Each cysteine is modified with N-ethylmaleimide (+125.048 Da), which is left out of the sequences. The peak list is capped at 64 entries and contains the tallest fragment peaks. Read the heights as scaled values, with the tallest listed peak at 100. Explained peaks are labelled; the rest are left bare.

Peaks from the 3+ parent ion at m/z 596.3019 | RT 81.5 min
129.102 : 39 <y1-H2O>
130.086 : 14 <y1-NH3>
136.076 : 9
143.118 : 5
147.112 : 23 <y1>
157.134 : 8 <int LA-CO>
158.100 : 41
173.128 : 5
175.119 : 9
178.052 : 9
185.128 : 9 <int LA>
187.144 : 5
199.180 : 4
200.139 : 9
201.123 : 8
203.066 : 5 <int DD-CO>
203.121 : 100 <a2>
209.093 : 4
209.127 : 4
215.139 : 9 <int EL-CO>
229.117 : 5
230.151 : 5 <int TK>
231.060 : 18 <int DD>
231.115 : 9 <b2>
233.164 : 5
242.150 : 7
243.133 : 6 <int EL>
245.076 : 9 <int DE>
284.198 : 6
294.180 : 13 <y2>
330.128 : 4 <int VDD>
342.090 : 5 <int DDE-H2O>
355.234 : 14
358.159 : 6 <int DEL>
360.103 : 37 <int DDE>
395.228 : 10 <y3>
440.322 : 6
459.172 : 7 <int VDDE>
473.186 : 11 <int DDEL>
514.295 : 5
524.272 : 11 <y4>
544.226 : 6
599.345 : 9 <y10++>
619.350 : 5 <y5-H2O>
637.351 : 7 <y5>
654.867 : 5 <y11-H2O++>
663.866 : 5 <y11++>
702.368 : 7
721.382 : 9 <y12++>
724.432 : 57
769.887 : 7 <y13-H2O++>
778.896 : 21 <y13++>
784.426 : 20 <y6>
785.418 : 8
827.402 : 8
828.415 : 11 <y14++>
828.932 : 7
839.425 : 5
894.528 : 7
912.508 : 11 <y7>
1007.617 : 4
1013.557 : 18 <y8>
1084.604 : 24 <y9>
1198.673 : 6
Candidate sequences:
1. MVDDELATKFLETFK 0.99
Modifications: none | Intensity explained: 65% | Protein match: Ac1164 (Pdhx, Q7TQ85) | Protein positions: 515-529 | Taxon: Rattus norvegicus | Order not shown by the fragments: none

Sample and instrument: Biological source: Rattus norvegicus. The sample: material: cardiac mitochondria; treatment: ex vivo ischemia-reperfusion; medium: hyperglycemic Krebs-Henseleit buffer. The proteins underwent trypsin digestion. Data acquired on Q Exactive HF.